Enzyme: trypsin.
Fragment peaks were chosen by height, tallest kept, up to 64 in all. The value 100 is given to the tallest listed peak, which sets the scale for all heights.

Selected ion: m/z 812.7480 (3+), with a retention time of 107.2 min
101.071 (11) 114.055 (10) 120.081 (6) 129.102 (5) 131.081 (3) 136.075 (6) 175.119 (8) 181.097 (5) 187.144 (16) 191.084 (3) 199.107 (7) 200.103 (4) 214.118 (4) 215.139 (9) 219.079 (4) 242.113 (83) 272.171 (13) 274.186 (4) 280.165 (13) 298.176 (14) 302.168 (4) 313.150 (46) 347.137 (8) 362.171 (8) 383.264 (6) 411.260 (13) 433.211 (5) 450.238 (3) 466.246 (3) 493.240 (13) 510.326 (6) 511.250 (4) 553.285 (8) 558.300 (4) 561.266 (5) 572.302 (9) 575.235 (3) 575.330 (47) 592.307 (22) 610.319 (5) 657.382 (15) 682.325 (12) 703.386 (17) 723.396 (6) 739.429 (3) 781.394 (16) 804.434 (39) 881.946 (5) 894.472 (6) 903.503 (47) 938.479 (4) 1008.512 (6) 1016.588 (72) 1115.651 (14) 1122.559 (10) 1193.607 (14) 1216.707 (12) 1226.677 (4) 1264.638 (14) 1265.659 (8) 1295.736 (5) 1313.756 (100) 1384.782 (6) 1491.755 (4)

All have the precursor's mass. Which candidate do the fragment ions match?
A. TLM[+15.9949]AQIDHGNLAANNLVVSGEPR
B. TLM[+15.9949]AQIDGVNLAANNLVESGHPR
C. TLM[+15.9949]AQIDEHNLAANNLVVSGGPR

TLM[+15.9949]AQIDGVNLAANNLVESGHPR, option B. Matched b and y ion counts: 8 for A, 18 for B and 8 for C.

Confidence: firm, 99%
Peak assignments:
101.071  imm(Q)
175.119  y1
187.144  a2
215.139  b2
272.171  y2
298.176  b3-64
362.171  b3
433.211  b4
466.246  y4
553.285  y5
561.266  b5
682.325  y6
781.394  y7
881.946  y17^2+
894.472  y8
938.479  y18^2+
1008.512  y9
1122.559  y10
1193.607  y11
1264.638  y12
1491.755  y14